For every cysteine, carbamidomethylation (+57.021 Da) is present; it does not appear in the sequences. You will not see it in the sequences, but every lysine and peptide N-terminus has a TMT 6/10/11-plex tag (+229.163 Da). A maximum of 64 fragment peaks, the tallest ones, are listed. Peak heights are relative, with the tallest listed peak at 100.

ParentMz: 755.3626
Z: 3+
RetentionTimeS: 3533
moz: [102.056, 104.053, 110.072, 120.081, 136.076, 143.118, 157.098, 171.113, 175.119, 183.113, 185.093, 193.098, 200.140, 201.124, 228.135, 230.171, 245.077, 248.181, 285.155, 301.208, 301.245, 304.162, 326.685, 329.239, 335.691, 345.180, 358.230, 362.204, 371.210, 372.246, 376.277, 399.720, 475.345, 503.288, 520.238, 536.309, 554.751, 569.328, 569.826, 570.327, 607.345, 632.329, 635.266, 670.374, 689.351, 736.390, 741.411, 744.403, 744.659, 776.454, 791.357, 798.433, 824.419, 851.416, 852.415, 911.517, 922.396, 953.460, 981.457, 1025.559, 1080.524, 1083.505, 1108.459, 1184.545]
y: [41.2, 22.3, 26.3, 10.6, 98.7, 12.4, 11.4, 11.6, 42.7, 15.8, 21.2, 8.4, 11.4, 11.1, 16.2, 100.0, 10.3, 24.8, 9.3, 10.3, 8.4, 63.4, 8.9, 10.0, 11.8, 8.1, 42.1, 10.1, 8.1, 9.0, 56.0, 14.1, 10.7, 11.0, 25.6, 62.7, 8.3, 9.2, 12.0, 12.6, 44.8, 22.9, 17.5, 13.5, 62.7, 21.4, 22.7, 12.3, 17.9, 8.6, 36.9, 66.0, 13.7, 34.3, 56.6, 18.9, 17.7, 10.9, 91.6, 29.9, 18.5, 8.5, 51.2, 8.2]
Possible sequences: {"AAMEGYEVTTMDEACK": "confident, 99%"}
Molecular formula: C89[13C]8H156N20[15N]2O33S3
Precursor error: +3.7 ppm
Matched intensity: 50%
Bond coverage: 14 of 15
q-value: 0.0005
Species: Oreochromis niloticus
Peak labels: {"Imm-E": 102.056, "Imm-M": 104.053, "Imm-Y": 136.076, "tag ion": 230.171, "b1": 301.208, "b2": 372.246, "y1": 376.277, "b3": 503.288, "y2": 536.309, "y3": 607.345, "b4": 632.329, "b5": 689.351, "y4": 736.390, "a6": 824.419, "y5": 851.416, "b6": 852.415, "a7": 953.460, "b7": 981.457, "b8": 1080.524, "y7": 1083.505, "y8": 1184.545}

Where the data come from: Derived from Oreochromis niloticus niloticus. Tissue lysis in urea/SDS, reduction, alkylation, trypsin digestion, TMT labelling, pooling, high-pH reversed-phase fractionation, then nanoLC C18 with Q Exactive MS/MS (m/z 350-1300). Sample details: fraction: 5. The proteins underwent trypsin digestion. Instrument: Q Exactive; fragmentation: HCD.